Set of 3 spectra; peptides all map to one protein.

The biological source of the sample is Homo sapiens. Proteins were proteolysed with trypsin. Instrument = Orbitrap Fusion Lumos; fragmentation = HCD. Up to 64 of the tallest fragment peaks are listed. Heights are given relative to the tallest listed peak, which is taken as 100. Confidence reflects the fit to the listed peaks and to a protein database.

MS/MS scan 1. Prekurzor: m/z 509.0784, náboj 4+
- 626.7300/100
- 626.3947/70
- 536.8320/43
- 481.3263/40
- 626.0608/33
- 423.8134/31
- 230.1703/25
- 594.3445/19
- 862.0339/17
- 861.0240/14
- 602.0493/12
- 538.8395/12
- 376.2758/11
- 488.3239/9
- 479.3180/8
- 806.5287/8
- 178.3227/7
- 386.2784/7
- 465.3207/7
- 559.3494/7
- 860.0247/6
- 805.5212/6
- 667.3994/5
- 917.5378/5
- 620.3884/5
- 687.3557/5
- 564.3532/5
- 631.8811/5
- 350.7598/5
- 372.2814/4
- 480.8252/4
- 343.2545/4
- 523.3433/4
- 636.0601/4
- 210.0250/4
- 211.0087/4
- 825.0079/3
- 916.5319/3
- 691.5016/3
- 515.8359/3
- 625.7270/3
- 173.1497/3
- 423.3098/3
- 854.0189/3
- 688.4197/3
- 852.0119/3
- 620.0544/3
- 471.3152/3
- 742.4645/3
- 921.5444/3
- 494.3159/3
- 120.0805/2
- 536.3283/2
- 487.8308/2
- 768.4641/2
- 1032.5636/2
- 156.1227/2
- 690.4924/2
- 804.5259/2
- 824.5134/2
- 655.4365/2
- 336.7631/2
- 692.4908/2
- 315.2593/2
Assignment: [+229.1629]-LK[+229.1629]AWN[+0.9840]DIK[+229.1629]K[+229.1629]
Estimated confidence: almost certain
Alternative assignments: none in contention
Annotated peaks:
230.17 intact tag
315.26 a1
343.25 b1
350.76 b2 2+
376.28 y1
386.28 b3 2+
423.81 y3 2+
479.32 b4 2+
481.33 y4 2+
536.83 b5 2+
538.84 y5 2+
564.35 y8 3+
594.34 b6 2+
631.88 y6 2+
667.40 y7 2+

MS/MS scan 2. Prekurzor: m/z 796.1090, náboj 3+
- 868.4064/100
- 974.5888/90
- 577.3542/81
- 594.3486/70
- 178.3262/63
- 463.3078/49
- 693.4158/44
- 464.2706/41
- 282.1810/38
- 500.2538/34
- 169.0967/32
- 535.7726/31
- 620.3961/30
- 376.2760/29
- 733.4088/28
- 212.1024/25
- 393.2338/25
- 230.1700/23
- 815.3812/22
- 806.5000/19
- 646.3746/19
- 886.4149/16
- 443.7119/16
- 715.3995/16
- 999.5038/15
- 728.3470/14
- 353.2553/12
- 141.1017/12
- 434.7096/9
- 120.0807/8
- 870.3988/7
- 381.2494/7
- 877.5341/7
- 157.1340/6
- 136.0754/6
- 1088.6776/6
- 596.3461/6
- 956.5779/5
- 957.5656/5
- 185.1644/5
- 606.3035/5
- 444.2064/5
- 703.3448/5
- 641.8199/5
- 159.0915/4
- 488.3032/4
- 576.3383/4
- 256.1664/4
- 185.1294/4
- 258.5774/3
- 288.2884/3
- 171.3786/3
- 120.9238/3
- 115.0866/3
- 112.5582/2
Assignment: [+229.1629]-YAIC[+47.9847]SALAASALPALVMSK[+229.1629]
Estimated confidence: highly likely
Alternative assignments: none in contention
Annotated peaks:
136.08 imm Y
141.10 internal PA-CO
157.13 internal AI-CO
169.10 internal PA
185.13 internal AI
230.17 intact tag
256.17 internal ALA
282.18 internal ALP
376.28 y1
381.25 internal PALV
393.23 b1
463.31 y2
464.27 b2
576.34 y3-H2O
577.35 b3
594.35 y3
693.42 y4
728.35 b4
806.50 y5
815.38 b5
868.41 b6-H2O
877.53 y6
886.41 b6
956.58 y7-H2O
957.57 y7-NH3
974.59 y7
999.50 b7

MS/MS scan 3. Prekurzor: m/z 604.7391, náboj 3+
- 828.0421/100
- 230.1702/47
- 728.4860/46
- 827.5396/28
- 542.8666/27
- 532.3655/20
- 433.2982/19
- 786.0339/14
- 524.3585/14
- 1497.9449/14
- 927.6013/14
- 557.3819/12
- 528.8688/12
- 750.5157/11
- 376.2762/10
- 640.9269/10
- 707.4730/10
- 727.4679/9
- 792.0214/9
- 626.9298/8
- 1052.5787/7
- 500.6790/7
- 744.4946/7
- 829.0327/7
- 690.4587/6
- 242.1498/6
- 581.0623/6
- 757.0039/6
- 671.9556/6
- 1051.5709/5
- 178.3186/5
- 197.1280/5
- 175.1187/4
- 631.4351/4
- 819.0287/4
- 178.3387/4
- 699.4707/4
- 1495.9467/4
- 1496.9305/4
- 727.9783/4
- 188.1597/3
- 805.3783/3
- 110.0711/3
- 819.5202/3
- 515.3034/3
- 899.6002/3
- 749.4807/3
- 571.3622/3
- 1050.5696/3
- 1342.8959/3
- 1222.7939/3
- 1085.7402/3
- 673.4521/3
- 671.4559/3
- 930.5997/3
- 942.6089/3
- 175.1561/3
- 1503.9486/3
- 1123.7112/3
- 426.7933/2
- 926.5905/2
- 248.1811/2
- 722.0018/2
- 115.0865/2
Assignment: AAVAGK[+229.1629]K[+229.1629]PVVGK[+229.1629]
Estimated confidence: almost certain
Alternative assignments: none in contention
Annotated peaks:
115.09 a2
230.17 intact tag
242.15 b3
376.28 y1
433.30 y2
524.36 y9 3+
532.37 y3
542.87 b7 2+
557.38 y10 3+
581.06 y11 3+
631.44 y4
640.93 b9 2+
690.46 b10 2+
699.47 a6
722.00 y7 2+
727.47 b6
728.49 y5
750.52 y8 2+
786.03 y9 2+
1085.74 y6

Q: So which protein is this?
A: Large ribosomal subunit protein uL4 (RPL4, P36578).

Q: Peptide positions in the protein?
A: YAICSALAASALPALVMSK (122-140), LKAWNDIKK (174-182), AAVAGKKPVVGK (369-380).

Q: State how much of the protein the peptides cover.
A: Coverage = 40/427 residues = 9%.